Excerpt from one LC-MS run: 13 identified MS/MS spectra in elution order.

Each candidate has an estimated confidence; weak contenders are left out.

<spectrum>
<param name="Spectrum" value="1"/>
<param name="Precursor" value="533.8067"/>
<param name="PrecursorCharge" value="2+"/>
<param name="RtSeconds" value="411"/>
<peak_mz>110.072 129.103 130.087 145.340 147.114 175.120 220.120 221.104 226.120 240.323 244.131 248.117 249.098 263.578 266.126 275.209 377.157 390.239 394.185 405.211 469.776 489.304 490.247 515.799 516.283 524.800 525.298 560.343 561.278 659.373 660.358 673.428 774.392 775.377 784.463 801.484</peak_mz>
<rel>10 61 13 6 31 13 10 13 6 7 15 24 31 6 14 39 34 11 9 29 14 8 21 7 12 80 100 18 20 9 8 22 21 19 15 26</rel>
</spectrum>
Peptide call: QHQIAVDKK
P(correct): 99%
Chemical formula: C46H79N15O14; Calculated monoisotopic mass: 1065.5931 Da; Precursor mass error: +5.4 ppm; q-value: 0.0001; Protein: Large ribosomal subunit protein bL9 (rplI, A0A1M6D412); Residues whose order the peaks leave open: none
Fragment matches: 110.072: immonium H, 129.103: y1-H2O+, 130.087: y1-NH3+, 147.114: y1+, 244.131: int. DK, 248.117: b2-H2O+, 249.098: b2-NH3+, 266.126: b2+, 275.209: y2+, 377.157: b3-NH3+, 390.239: y3+, 394.185: b3+, 469.776: y8++, 489.304: y4+, 490.247: b4-NH3+, 524.800: precursor-H2O++, 525.298: precursor-NH3++, 560.343: y5+, 561.278: b5-NH3+, 673.428: y6+, 774.392: b7-H2O+, 775.377: b7-NH3+, 784.463: y7-NH3+, 801.484: y7+

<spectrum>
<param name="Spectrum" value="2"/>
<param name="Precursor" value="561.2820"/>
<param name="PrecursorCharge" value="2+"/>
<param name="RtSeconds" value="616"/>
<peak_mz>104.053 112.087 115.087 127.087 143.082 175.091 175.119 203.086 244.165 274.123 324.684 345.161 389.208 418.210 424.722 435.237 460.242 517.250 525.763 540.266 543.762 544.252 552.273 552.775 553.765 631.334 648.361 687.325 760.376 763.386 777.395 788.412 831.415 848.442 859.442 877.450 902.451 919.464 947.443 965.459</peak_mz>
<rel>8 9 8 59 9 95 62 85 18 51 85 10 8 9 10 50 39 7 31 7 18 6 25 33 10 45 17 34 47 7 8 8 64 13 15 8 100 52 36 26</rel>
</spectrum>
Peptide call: AMAAEGRPYR
P(correct): 99%
Chemical formula: C47H76N16O14S; Calculated monoisotopic mass: 1120.5448 Da; Precursor mass error: +4.2 ppm; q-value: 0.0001; Residues whose order the peaks leave open: G6-R7, P8-Y9
Fragment matches: 104.053: immonium M, 112.087: immonium R-NH3, 115.087: int. AA-CO, 143.082: int. AA, 175.091: a2+, 175.119: y1+, 203.086: b2+, 274.123: b3+, 324.684: y5++, 345.161: b4+, 389.208: y6++, 418.210: y3-NH3+, 424.722: y7++, 435.237: y3+, 460.242: y8++, 517.250: y9-NH3++, 525.763: y9++, 552.273: precursor-H2O++, 552.775: precursor-H2O++ isotope, 631.334: y5-NH3+, 648.361: y5+, 687.325: b7+, 760.376: y6-NH3+, 831.415: y7-NH3+, 848.442: y7+, 902.451: y8-NH3+, 947.443: b9+

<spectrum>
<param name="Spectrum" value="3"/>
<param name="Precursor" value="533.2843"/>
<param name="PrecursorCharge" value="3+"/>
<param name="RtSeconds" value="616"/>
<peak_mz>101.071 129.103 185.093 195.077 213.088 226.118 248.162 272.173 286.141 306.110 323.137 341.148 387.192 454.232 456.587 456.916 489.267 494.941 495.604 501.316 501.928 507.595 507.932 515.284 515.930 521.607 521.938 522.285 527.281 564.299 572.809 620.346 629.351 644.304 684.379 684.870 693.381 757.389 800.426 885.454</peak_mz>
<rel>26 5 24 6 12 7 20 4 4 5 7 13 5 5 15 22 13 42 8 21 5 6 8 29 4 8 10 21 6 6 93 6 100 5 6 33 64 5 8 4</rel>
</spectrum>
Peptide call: DPQLTSRPSDKTPR
P(correct): 99%
Chemical formula: C66H112N22O24; Calculated monoisotopic mass: 1596.8220 Da; Precursor mass error: +5.7 ppm; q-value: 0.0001; Protein: Carbon monoxide dehydrogenase (SAMN02745219_00981, A0A1M6DNC7); Residues whose order the peaks leave open: S6-R7, P8-D10, K11-T12, P13-R14
Fragment matches: 101.071: immonium Q, 185.093: a2+, 195.077: b2-H2O+, 213.088: b2+, 226.118: int. PQ, 272.173: y2+, 323.137: b3-H2O+, 341.148: b3+, 454.232: b4+, 494.941: y13+++, 501.316: y4+, 522.285: y9++, 527.281: precursor-H2O+++, 564.299: y10-NH3++, 572.809: y10++, 620.346: y11-H2O++, 629.351: y11++, 684.379: y12-H2O++, 684.870: y12-NH3++, 693.381: y12++, 800.426: y7+

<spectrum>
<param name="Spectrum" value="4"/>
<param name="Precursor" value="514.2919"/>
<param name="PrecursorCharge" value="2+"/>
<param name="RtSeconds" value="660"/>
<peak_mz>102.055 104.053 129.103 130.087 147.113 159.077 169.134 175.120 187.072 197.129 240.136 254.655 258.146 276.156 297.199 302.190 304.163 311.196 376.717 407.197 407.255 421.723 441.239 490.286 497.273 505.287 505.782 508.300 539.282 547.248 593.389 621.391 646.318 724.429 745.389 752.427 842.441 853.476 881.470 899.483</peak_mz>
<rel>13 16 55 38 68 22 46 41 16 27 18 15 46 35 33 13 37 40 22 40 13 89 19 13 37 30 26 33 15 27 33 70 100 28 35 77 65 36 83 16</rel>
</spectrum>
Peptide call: RLHTIMEK
P(correct): 99%
Chemical formula: C44H78N14O12S; Calculated monoisotopic mass: 1026.5644 Da; Precursor mass error: +4.7 ppm; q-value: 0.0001; Residues whose order the peaks leave open: R1-H3
Fragment matches: 102.055: immonium E, 104.053: immonium M, 129.103: y1-H2O+, 130.087: y1-NH3+, 147.113: y1+, 254.655: b4++, 258.146: y2-H2O+, 276.156: y2+, 302.190: b5-H2O++, 311.196: b5++, 376.717: b6++, 407.197: y3+, 407.255: b3+, 441.239: b7++, 490.286: b4-H2O+, 505.287: precursor-H2O++, 505.782: precursor-NH3++, 508.300: b4+, 593.389: a5+, 621.391: b5+, 724.429: a6+, 752.427: b6+, 853.476: a7+, 881.470: b7+
Probably mixed in: GEPVVQDER (2+, m/z 514.76): 175.120: y1+, 187.072: b2+, 304.163: y2+, 547.248: y4+, 646.318: y5+, 745.389: y6+, 842.441: y7+

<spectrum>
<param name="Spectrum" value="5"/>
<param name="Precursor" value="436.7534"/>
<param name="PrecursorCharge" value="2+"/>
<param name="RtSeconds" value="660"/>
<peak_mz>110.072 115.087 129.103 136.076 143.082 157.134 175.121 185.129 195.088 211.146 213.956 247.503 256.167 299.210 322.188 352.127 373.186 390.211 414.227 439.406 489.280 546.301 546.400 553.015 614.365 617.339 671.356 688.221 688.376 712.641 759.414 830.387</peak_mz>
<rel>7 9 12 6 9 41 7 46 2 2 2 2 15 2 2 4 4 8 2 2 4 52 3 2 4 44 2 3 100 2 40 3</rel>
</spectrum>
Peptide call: LAAAGVNTR
P(correct): 99%
Chemical formula: C36H65N13O12; Calculated monoisotopic mass: 871.4876 Da; Precursor mass error: +5.4 ppm; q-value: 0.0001; Protein: DNA ligase (ligA, A0A1M6IUE0); Residues whose order the peaks leave open: N7-T8
Fragment matches: 115.087: int. AA-CO, 143.082: int. AA, 157.134: a2+, 175.121: y1+, 185.129: b2+, 256.167: b3+, 373.186: y3-NH3+, 390.211: y3+, 489.280: y4+, 546.301: y5+, 617.339: y6+, 671.356: y7-NH3+, 688.376: y7+, 759.414: y8+

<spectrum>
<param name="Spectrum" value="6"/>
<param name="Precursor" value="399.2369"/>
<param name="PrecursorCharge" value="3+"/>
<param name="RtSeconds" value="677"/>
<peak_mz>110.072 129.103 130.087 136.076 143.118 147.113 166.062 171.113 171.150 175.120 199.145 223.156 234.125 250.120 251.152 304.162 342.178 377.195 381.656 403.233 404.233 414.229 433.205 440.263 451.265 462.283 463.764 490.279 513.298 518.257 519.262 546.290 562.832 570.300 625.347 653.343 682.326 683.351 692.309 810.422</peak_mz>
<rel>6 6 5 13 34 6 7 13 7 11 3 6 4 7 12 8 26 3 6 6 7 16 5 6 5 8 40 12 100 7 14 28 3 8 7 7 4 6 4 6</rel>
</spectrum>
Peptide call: AVVVTRPNSPR
P(correct): 99%
Chemical formula: C51H90N18O15; Calculated monoisotopic mass: 1194.6833 Da; Precursor mass error: +4.6 ppm; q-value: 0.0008; Protein: tetrahydrofolate synthase (SAMN02745219_01502, A0A1M6FKJ0); Residues whose order the peaks leave open: T5-R6, P7-P10
Fragment matches: 143.118: a2+, 171.113: b2+, 171.150: int. VV-CO, 175.120: y1+, 199.145: int. VV, 342.178: y3-NH3+, 414.229: y7++, 463.764: y8++, 513.298: y9++, 562.832: y10++, 570.300: y5+, 810.422: y7-NH3+

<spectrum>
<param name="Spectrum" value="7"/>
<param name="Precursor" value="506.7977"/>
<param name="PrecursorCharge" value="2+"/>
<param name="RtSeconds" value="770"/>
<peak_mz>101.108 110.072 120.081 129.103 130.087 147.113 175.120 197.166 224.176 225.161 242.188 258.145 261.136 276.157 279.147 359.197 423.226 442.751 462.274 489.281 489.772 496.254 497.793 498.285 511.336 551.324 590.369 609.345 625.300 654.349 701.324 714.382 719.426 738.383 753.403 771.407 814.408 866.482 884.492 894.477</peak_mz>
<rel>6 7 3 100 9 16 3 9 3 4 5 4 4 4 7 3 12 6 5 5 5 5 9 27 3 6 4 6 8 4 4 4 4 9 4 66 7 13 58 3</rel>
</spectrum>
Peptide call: KLGYKFEK
P(correct): 99%
Chemical formula: C49H77N11O12; Calculated monoisotopic mass: 1011.5753 Da; Precursor mass error: +5.5 ppm; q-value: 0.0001; Residues whose order the peaks leave open: none
Fragment matches: 101.108: a1+, 120.081: immonium F, 129.103: y1-H2O+, 130.087: y1-NH3+, 147.113: y1+, 224.176: b2-H2O+, 225.161: b2-NH3+, 242.188: b2+, 258.145: y2-H2O+, 276.157: y2+, 423.226: y3+, 442.751: y7++, 462.274: b4+, 497.793: precursor-H2O++, 498.285: precursor-NH3++, 551.324: y4+, 590.369: b5+, 714.382: y5+, 719.426: b6-H2O+, 753.403: y6-H2O+, 771.407: y6+, 866.482: b7+, 884.492: y7+

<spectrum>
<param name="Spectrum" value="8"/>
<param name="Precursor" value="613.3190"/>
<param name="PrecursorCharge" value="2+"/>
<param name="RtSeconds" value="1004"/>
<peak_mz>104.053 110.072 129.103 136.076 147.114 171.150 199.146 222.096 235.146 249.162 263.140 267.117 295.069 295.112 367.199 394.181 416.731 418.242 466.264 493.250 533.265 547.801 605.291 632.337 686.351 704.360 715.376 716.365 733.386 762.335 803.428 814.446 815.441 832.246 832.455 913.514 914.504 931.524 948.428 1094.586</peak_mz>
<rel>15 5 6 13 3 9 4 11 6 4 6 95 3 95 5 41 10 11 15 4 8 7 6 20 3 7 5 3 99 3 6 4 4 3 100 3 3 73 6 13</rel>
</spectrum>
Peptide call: MYVVTVDRDK
P(correct): 99%
Chemical formula: C53H88N14O17S; Calculated monoisotopic mass: 1224.6173 Da; Precursor mass error: +5.0 ppm; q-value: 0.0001; Protein: Ferredoxin (GFC01_10400, A0A6N7ISX8); Residues whose order the peaks leave open: R8-D9
Fragment matches: 104.053: immonium M, 129.103: y1-H2O+, 136.076: immonium Y, 147.114: y1+, 171.150: int. VV-CO, 199.146: int. VV, 235.146: int. YV-CO, 263.140: int. YV, 267.117: a2+, 295.112: b2+, 367.199: y6++, 394.181: b3+, 416.731: y7++, 418.242: y3+, 466.264: y8++, 493.250: b4+, 533.265: y4+, 547.801: y9++, 632.337: y5+, 715.376: y6-H2O+, 716.365: y6-NH3+, 733.386: y6+, 814.446: y7-H2O+, 832.455: y7+, 913.514: y8-H2O+, 914.504: y8-NH3+, 931.524: y8+, 1094.586: y9+

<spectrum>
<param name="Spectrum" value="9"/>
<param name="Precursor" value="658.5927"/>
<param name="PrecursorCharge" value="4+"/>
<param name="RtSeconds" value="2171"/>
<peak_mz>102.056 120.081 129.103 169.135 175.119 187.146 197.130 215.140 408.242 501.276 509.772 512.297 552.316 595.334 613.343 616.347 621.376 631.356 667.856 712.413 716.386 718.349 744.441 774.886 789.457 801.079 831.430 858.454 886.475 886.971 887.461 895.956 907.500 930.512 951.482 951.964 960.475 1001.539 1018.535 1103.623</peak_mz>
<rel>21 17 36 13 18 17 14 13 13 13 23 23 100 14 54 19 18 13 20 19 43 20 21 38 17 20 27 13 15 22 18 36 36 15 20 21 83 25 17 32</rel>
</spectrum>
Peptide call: RAGINTVEELIQRNEEDMMKVR
P(correct): 90%
Chemical formula: C108H187N35O37S2; Calculated monoisotopic mass: 2630.3269 Da; Precursor mass error: +5.6 ppm; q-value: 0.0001; Protein: DNA-directed RNA polymerase subunit alpha (rpoA, A0A1M6GAI9); Residues whose order the peaks leave open: R1-N5, Q12-V21
Fragment matches: 102.056: immonium E, 175.119: y1+, 512.297: b5+, 595.334: b6-H2O+, 613.343: b6+, 712.413: b7+, 718.349: y11++, 774.886: y12++, 831.430: y13++, 895.956: y14++, 951.482: y15-H2O++, 951.964: y15-NH3++, 960.475: y15++

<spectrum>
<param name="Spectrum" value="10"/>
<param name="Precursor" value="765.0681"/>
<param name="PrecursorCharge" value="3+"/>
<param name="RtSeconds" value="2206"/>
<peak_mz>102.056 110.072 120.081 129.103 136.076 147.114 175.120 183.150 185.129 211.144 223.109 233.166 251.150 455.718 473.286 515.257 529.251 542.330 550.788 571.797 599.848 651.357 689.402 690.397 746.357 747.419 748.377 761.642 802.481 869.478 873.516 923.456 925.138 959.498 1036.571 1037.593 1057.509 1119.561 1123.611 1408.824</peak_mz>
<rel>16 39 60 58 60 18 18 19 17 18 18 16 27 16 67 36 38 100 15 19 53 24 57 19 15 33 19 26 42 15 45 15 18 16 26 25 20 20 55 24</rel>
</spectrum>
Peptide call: HLAKSEEDFISYALFPQVAK
P(correct): 99%
Chemical formula: C107H161N25O31; Calculated monoisotopic mass: 2292.1790 Da; Precursor mass error: +1.5 ppm; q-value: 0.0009; Protein: Oxaloacetate decarboxylase, alpha subunit (SAMN02745219_01775, A0A1M6GL86); Residues whose order the peaks leave open: H1-L2, A3-D8, P16-A19
Fragment matches: 102.056: immonium E, 110.072: immonium H, 120.081: immonium F, 129.103: y1-H2O+, 136.076: immonium Y, 147.114: y1+, 185.129: int. LA, 251.150: b2+, 455.718: b8++, 529.251: b9++, 542.330: y5+, 689.402: y6+, 746.357: b13++, 802.481: y7+, 873.516: y8+, 1036.571: y9+, 1057.509: b9+, 1123.611: y10+

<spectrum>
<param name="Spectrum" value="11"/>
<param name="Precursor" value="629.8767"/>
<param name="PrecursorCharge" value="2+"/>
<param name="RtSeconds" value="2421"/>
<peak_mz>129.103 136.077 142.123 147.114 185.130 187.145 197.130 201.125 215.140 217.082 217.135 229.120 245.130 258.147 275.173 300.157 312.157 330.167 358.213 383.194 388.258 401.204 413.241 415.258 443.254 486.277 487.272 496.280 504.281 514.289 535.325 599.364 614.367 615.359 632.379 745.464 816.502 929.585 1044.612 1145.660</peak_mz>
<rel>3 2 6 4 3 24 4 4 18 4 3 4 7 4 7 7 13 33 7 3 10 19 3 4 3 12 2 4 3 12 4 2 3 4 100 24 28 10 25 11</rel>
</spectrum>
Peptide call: ITDLAIPFLQK
P(correct): 99%
Chemical formula: C60H99N13O16; Calculated monoisotopic mass: 1257.7333 Da; Precursor mass error: +4.4 ppm; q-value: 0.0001; Protein: Glutamate--tRNA ligase (gltX, A0A6N7IPY0); Residues whose order the peaks leave open: none
Fragment matches: 129.103: y1-H2O+, 147.114: y1+, 185.130: int. LA, 187.145: a2+, 197.130: b2-H2O+, 201.125: int. DL-CO, 215.140: b2+, 217.082: int. TD, 217.135: int. PF-CO, 229.120: int. DL, 245.130: int. PF, 258.147: y2-NH3+, 275.173: y2+, 300.157: int. DLA, 312.157: b3-H2O+, 330.167: b3+, 358.213: int. IPF, 388.258: y3+, 401.204: int. TDLA, 413.241: int. DLAI, 415.258: a4+, 443.254: b4+, 496.280: b5-H2O+, 514.289: b5+, 535.325: y4+, 615.359: y5-NH3+, 632.379: y5+, 745.464: y6+, 816.502: y7+, 929.585: y8+, 1044.612: y9+, 1145.660: y10+

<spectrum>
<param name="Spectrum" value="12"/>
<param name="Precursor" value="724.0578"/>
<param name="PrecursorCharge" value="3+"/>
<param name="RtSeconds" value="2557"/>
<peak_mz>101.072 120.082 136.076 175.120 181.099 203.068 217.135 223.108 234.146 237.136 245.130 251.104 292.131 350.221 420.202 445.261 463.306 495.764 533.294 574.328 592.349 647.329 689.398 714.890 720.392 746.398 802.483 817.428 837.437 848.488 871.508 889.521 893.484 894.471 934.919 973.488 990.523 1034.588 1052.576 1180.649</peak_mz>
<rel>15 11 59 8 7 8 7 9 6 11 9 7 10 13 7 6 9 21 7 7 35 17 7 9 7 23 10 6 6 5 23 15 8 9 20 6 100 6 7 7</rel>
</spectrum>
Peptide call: VHLIEPLSYQPFVNLMNR
P(correct): 99%
Chemical formula: C100H156N26O26S; Calculated monoisotopic mass: 2169.1405 Da; Precursor mass error: +5.1 ppm; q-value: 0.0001; Protein: UDP-N-acetylglucosamine 2-epimerase (non-hydrolyzing) (SAMN02745219_02058, A0A1M6HN96); Residues whose order the peaks leave open: V1-H2, M16-N17
Fragment matches: 101.072: immonium Q, 120.082: immonium F, 136.076: immonium Y, 175.120: y1+, 217.135: int. PF-CO, 223.108: int. SY-CO, 237.136: b2+, 245.130: int. PF, 251.104: int. SY, 292.131: int. YQ, 350.221: b3+, 420.202: y3+, 445.261: b8++, 463.306: b4+, 495.764: y8++, 533.294: y4+, 574.328: b5-H2O+, 592.349: b5+, 647.329: y5+, 689.398: b6+, 746.398: y6+, 802.483: b7+, 871.508: b8-H2O+, 889.521: b8+, 893.484: y7+, 973.488: y8-NH3+, 990.523: y8+, 1052.576: b9+, 1180.649: b10+

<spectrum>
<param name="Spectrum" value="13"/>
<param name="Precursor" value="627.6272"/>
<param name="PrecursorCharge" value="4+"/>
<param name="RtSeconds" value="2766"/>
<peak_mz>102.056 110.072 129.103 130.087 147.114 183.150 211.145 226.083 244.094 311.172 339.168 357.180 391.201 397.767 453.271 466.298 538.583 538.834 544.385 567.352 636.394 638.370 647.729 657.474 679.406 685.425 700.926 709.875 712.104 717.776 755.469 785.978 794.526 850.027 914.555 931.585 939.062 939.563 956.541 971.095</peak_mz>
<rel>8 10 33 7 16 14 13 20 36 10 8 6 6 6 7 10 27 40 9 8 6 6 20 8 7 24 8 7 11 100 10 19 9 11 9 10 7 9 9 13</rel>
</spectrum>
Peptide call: ENLPLLEKGIENLIHHIGIVKK
P(correct): 99%
Chemical formula: C115H195N31O31; Calculated monoisotopic mass: 2506.4635 Da; Precursor mass error: +6.4 ppm; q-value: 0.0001; Protein: Formate--tetrahydrofolate ligase (fhs, A0A1M6DXT7); Residues whose order the peaks leave open: E1-N2, G9-I10, E11-I14, G18-K21
Fragment matches: 102.056: a1+, 110.072: immonium H, 129.103: y1-H2O+, 130.087: y1-NH3+, 147.114: y1+, 183.150: int. LP-CO, 211.145: int. LP, 226.083: b2-H2O+, 244.094: b2+, 339.168: b3-H2O+, 357.180: b3+, 397.767: y7++, 453.271: int. PLLE, 466.298: y8++, 538.583: y19++++, 538.834: y19++++ isotope, 544.385: y5+, 647.729: y17+++, 657.474: y6+, 685.425: y18+++, 700.926: y12++, 717.776: y19+++, 755.469: y20+++, 785.978: y14++, 794.526: y7+, 850.027: y15++, 914.555: y16++, 931.585: y8+, 971.095: y17++

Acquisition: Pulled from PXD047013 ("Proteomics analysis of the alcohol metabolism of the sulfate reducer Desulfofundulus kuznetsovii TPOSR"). organism=Desulfofundulus sp. TPOSR. Experimental condition: strain: TPOSR (DSM 110707); genome: GCF_011393055.1; material: cells; treatment: lactate (20 mM) as electron donor; time: mid-exponential phase. The peptides come from proteins digested with trypsin. Fragmentation was carried out by HCD, with Orbitrap Exploris 480 as the instrument.